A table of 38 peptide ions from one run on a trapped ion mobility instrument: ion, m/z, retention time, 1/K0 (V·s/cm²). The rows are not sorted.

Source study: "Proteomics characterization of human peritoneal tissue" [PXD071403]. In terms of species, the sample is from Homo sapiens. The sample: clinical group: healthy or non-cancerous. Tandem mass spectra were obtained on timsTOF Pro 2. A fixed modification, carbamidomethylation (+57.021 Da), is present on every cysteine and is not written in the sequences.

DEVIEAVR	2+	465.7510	12.0	0.800
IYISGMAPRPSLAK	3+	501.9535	17.2	0.845
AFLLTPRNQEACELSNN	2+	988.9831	21.9	1.103
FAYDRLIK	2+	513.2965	16.0	0.864
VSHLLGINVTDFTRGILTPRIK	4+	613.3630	32.3	0.876
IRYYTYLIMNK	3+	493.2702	22.1	0.756
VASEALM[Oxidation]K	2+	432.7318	4.9	0.750
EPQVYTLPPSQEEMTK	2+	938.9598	18.6	1.095
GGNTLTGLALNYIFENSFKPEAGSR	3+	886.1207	37.7	0.933
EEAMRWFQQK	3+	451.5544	16.5	0.738
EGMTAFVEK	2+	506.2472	14.5	0.817
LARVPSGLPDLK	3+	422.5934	17.9	0.777
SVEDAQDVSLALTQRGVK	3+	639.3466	19.8	0.945
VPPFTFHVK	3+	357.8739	18.2	0.687
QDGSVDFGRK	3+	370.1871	5.8	0.688
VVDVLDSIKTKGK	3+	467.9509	14.8	0.755
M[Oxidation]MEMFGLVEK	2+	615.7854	27.1	0.900
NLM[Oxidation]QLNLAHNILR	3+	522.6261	23.9	0.801
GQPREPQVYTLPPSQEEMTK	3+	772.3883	15.5	0.891
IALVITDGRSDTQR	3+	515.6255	15.2	0.790
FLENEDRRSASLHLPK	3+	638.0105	12.7	0.860
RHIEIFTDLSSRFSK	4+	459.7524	21.0	0.765
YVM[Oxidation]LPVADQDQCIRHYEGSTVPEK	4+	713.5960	19.6	0.955
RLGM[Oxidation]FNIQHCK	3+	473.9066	8.3	0.760
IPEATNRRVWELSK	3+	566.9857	13.0	0.828
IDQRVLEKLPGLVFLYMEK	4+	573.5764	38.2	0.834
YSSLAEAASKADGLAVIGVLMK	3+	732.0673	35.5	0.997
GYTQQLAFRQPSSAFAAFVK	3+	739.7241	29.6	0.888
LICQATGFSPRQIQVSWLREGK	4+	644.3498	27.0	0.886
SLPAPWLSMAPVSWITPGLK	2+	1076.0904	41.8	1.184
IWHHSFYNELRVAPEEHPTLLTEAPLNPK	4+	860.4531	25.6	0.971
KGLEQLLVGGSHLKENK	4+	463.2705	15.1	0.775
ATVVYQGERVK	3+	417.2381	6.7	0.749
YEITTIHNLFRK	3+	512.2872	20.2	0.791
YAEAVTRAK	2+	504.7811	4.4	0.841
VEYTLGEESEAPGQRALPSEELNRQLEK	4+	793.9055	21.0	1.011
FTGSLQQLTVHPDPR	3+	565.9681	18.7	0.856
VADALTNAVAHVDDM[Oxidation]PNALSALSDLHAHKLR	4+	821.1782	29.0	0.986